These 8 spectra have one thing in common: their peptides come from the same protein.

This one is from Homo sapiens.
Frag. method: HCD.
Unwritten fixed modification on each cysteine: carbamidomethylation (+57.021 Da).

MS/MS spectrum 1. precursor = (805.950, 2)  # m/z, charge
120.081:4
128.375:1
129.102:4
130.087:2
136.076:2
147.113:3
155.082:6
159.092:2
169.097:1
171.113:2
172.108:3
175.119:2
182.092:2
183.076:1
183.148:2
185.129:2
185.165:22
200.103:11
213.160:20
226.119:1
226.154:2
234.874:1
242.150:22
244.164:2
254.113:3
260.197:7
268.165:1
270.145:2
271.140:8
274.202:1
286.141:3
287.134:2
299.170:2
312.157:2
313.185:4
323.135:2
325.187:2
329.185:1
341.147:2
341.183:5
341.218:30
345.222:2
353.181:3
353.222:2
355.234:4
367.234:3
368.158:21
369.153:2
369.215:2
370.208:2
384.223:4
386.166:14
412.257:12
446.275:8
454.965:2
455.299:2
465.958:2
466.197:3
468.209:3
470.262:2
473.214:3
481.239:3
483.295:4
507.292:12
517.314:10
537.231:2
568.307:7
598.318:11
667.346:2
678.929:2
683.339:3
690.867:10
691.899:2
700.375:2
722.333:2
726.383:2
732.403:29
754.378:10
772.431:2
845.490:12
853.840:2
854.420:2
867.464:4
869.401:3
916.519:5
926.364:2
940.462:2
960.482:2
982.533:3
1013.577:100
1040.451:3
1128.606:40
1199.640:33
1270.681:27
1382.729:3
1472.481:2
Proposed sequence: VLQAADPAISQAWIK (near certain)
Labelled peaks:
- 129.10: y1-H2O
- 130.09: y1-NH3
- 147.11: y1
- 159.09: W immonium
- 169.10: int. PA
- 172.11: int. QA-CO
- 185.13: int. AI
- 185.17: a2
- 200.10: int. QA
- 213.16: b2
- 242.15: int. LQ
- 260.20: y2
- 271.14: int. QAA
- 287.13: int. SQA
- 313.19: int. LQA
- 329.19: int. ISQ
- 341.22: b3
- 369.22: int. PAIS
- 384.22: int. LQAA
- 386.17: int. QAAD
- 412.26: b4
- 446.28: y3
- 455.30: a5
- 473.21: int. SQAW
- 483.30: b5
- 507.29: y9^2
- 517.31: y4
- 568.31: int. PAISQA
- 598.32: b6
- 690.87: y13-H2O^2
- 732.40: y6
- 845.49: y7
- 916.52: y8
- 1013.58: y9
- 1128.61: y10
- 1199.64: y11
- 1270.68: y12

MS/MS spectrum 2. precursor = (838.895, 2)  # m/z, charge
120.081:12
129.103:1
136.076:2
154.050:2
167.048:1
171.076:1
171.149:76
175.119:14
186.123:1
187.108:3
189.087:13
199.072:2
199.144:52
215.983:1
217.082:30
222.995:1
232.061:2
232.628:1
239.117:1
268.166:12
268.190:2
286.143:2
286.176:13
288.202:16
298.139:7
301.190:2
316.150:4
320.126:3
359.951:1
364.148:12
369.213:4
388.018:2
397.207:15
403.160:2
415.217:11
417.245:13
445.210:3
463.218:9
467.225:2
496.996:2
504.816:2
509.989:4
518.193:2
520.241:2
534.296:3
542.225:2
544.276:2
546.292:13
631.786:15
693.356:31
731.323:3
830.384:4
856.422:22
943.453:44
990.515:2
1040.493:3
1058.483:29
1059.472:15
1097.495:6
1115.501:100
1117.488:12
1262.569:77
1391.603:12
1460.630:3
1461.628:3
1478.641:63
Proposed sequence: VVSEFGDSYFEELR (near certain)
Labelled peaks:
- 120.08: F immonium
- 136.08: Y immonium
- 171.15: a2
- 175.12: y1
- 187.11: int. VS
- 189.09: int. SE-CO
- 199.07: int. SE-H2O
- 199.14: b2
- 217.08: int. SE
- 268.17: b3-H2O
- 286.18: b3
- 288.20: y2
- 298.14: int. VSE-H2O
- 316.15: int. VSE
- 320.13: int. FGD
- 364.15: int. SEF
- 397.21: b4-H2O
- 415.22: b4
- 417.25: y3
- 463.22: int. VSEF
- 544.28: b5-H2O
- 546.29: y4
- 631.79: y10^2
- 693.36: y5
- 830.38: precursor-NH3^2
- 856.42: y6
- 943.45: y7
- 1058.48: y8
- 1097.50: y9-H2O
- 1115.50: y9
- 1262.57: y10
- 1391.60: y11
- 1460.63: y12-H2O
- 1461.63: y12-NH3
- 1478.64: y12

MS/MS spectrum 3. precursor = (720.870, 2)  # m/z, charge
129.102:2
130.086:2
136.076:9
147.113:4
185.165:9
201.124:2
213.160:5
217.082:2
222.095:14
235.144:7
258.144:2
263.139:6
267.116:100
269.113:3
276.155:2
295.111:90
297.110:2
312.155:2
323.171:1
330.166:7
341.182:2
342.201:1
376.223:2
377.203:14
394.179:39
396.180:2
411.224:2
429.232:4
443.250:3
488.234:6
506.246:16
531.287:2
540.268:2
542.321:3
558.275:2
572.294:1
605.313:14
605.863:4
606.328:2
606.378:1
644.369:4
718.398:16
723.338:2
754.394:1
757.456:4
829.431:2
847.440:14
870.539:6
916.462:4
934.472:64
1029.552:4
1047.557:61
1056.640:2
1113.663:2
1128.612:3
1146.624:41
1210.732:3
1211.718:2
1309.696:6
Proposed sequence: MYVLSELVETEK (near certain)
Labelled peaks:
- 129.10: y1-H2O
- 130.09: y1-NH3
- 136.08: Y immonium
- 147.11: y1
- 185.17: int. VL-CO
- 201.12: int. LS
- 213.16: int. VL
- 217.08: int. SE
- 235.14: int. YV-CO
- 258.14: y2-H2O
- 263.14: int. YV
- 267.12: a2
- 276.16: y2
- 295.11: b2
- 312.16: int. LSE-H2O
- 330.17: int. LSE
- 342.20: int. ELV
- 376.22: int. YVL
- 377.20: y3
- 394.18: b3
- 429.23: int. VLSE
- 443.25: int. LSEL
- 488.23: y4-H2O
- 506.25: y4
- 605.31: y5
- 718.40: y6
- 723.34: b6
- 829.43: y7-H2O
- 847.44: y7
- 916.46: y8-H2O
- 934.47: y8
- 1029.55: y9-H2O
- 1047.56: y9
- 1128.61: y10-H2O
- 1146.62: y10
- 1309.70: y11

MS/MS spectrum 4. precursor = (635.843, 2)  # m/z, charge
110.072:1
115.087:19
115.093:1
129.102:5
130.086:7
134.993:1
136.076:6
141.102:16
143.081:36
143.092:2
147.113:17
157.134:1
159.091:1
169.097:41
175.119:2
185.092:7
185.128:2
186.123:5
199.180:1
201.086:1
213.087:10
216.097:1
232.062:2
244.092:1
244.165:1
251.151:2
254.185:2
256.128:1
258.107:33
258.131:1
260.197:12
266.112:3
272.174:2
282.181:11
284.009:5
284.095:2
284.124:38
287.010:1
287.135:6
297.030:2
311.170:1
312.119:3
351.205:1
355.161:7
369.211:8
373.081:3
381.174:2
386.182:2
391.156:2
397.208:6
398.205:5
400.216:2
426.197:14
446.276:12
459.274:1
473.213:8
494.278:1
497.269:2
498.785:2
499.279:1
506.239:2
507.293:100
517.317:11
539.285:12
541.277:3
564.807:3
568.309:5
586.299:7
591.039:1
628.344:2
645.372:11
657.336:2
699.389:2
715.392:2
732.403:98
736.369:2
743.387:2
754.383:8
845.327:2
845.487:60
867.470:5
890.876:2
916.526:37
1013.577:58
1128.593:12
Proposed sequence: AADPAISQAWIK (near certain)
Labelled peaks:
- 115.09: a2
- 129.10: y1-H2O
- 130.09: y1-NH3
- 141.10: int. PA-CO
- 143.08: b2
- 147.11: y1
- 157.13: int. AI-CO
- 159.09: W immonium
- 169.10: int. PA
- 185.09: int. DP-CO
- 185.13: int. AI
- 213.09: int. DP
- 216.10: int. SQ
- 258.11: b3
- 260.20: y2
- 282.18: int. PAI
- 284.12: int. ADP
- 287.14: int. SQA
- 355.16: b4
- 369.21: int. PAIS
- 386.18: int. QAW
- 397.21: int. DPAI
- 398.21: a5
- 400.22: int. AISQ
- 426.20: b5
- 446.28: y3
- 473.21: int. SQAW
- 497.27: int. PAISQ
- 498.79: y9-NH3^2
- 507.29: y9^2
- 517.32: y4
- 539.29: b6
- 564.81: y10^2
- 568.31: int. PAISQA
- 628.34: y5-NH3
- 645.37: y5
- 732.40: y6
- 736.37: b8-H2O
- 845.49: y7
- 916.53: y8
- 1013.58: y9

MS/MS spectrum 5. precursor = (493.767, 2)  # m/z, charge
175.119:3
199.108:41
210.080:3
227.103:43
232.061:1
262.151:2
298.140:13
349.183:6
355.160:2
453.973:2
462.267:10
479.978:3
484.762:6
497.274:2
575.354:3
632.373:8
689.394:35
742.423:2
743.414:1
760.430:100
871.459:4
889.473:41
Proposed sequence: PEAGGLLSSR (near certain)
Labelled peaks:
- 175.12: y1
- 199.11: a2
- 227.10: b2
- 262.15: y2
- 298.14: b3
- 349.18: y3
- 355.16: b4
- 462.27: y4
- 484.76: precursor-H2O^2
- 575.35: y5
- 632.37: y6
- 689.39: y7
- 742.42: y8-H2O
- 760.43: y8
- 871.46: y9-H2O
- 889.47: y9

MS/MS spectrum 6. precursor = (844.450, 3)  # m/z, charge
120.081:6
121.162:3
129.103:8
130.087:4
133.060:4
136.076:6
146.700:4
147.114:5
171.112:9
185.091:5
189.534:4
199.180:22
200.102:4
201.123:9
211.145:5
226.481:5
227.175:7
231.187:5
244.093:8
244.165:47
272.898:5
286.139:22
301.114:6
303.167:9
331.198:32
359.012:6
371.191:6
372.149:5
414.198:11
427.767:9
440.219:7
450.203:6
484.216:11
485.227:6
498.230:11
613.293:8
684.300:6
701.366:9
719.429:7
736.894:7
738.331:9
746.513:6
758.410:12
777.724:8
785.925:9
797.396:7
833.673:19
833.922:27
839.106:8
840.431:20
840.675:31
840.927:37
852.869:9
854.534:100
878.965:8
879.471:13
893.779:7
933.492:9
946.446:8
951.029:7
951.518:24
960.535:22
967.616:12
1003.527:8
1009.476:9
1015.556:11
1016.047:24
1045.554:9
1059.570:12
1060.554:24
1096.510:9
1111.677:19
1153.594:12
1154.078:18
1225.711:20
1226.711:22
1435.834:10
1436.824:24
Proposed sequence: LGDQAQGSTHTPINGSLPSLLLSPK (very likely)
Labelled peaks:
- 129.10: y1-H2O
- 130.09: y1-NH3
- 147.11: y1
- 171.11: b2
- 244.17: y2
- 286.14: b3
- 301.11: int. GDQ
- 331.20: y3
- 372.15: int. GDQA
- 414.20: b4
- 427.77: y8^2
- 498.23: b10^2
- 613.29: b6
- 854.53: y8
- 951.03: y19-H2O^2
- 951.52: y19-NH3^2
- 967.62: y9
- 1015.56: y20-NH3^2
- 1059.57: y21^2
- 1096.51: b11
- 1111.68: y11
- 1225.71: y12
- 1226.71: y12 iso1
- 1435.83: y14

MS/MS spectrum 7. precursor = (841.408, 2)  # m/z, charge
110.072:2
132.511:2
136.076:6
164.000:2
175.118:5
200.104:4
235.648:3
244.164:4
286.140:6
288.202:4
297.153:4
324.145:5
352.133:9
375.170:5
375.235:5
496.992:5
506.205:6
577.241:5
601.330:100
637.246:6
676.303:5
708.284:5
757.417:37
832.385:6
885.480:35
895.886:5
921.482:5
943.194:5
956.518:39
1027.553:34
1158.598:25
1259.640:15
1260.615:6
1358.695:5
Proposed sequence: GYMATMAAQGVPESLR (near certain)
Labelled peaks:
- 136.08: Y immonium
- 175.12: y1
- 200.10: int. AQ
- 288.20: y2
- 352.13: b3
- 375.17: int. ATMA
- 375.24: y3
- 506.21: b5-H2O
- 601.33: y5
- 637.25: b6-H2O
- 708.28: b7-H2O
- 757.42: y7
- 885.48: y8
- 956.52: y9
- 1027.55: y10
- 1158.60: y11
- 1259.64: y12

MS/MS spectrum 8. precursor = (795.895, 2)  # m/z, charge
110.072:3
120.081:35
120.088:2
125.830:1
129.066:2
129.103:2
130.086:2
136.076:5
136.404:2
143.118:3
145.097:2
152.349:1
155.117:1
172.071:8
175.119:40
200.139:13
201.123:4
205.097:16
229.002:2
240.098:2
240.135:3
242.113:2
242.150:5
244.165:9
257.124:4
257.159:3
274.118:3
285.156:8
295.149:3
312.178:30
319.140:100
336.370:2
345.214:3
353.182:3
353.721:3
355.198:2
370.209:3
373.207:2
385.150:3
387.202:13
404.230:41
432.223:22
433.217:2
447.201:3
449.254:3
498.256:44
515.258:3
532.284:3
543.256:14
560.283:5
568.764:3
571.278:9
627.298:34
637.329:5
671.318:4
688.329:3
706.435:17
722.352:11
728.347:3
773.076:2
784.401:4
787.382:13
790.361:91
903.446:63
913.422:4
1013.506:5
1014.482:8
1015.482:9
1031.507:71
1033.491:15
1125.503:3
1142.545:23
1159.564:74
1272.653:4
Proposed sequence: FGNIQQIYEWHR (near certain)
Labelled peaks:
- 110.07: H immonium
- 120.08: F immonium
- 136.08: Y immonium
- 172.07: int. GN
- 175.12: y1
- 205.10: b2
- 242.15: int. IQ
- 257.12: int. QQ
- 285.16: int. GNI
- 295.15: y2-NH3
- 312.18: y2
- 319.14: b3
- 370.21: int. IQQ
- 404.23: a4
- 432.22: b4
- 498.26: y3
- 532.28: a5
- 543.26: b5-NH3
- 560.28: b5
- 571.28: y8-H2O^2
- 627.30: y4
- 671.32: b6-NH3
- 784.40: b7-NH3
- 787.38: precursor-NH3^2
- 790.36: y5
- 903.45: y6
- 1014.48: y7-NH3
- 1015.48: y7-NH3 iso1
- 1031.51: y7
- 1142.55: y8-NH3
- 1159.56: y8
- 1272.65: y9

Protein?
Rho guanine nucleotide exchange factor 25 (ARHGEF25, Q86VW2).

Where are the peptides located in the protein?
MYVLSELVETEK (162-173), GYMATMAAQGVPESLR (185-200), FGNIQQIYEWHR (207-218), VVSEFGDSYFEELR (262-275), PEAGGLLSSR (366-375), VLQAADPAISQAWIK (445-459), AADPAISQAWIK (448-459), LGDQAQGSTHTPINGSLPSLLLSPK (507-531).

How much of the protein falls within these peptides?
104/580 residues (18%).